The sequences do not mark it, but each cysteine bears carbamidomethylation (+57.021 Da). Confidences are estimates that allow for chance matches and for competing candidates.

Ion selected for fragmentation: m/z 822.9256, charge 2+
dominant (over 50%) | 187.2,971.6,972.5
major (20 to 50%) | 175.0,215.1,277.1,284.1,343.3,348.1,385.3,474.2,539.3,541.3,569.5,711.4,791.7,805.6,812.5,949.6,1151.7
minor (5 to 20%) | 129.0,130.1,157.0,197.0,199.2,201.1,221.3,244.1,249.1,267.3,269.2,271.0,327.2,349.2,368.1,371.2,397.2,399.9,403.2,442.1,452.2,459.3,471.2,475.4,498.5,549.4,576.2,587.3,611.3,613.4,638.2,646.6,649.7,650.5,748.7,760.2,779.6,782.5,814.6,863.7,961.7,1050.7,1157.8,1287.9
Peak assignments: y5 403.2, y6 +A 474.2, y8 +AT 646.6, y11 +PLD 971.6, y13 +SV 1157.8, b2 +TL 215.1, y1-H2O 129.0, y1-NH3 130.1, y5-H2O 385.3, a2 187.2, a3 244.1, y11 M+1 972.5
Likeliest peptide: TLGSESVPLDATAAGAGK - 0.90
Modified residues: none
Precursor mass error: +0.0 ppm
Share of listed intensity explained: 32%
Cleavages seen: 6 of 17
From protein: Aldehyde Dehydrogenase (MSMEI_2110, I7FAK0)
Species: Mycolicibacterium smegmatis

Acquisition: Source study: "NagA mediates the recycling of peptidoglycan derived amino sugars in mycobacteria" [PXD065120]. The sample was sourced from Mycolicibacterium smegmatis. Cells grown in 7H9 to OD600 0.8, lysed by lysozyme, bead-beating and sonication; proteins run briefly on SDS-PAGE, in-gel trypsin digestion; nanoLC on Orbitrap Fusion, HCD, label-free. The sample: material: whole cells; medium: Middlebrook 7H9; time: mid-exponential phase (OD600 0.8); genotype: nagA deletion mutant. Digested with trypsin. Instrument = Orbitrap Fusion. Expect fragment mass errors of up to 0.5 m/z.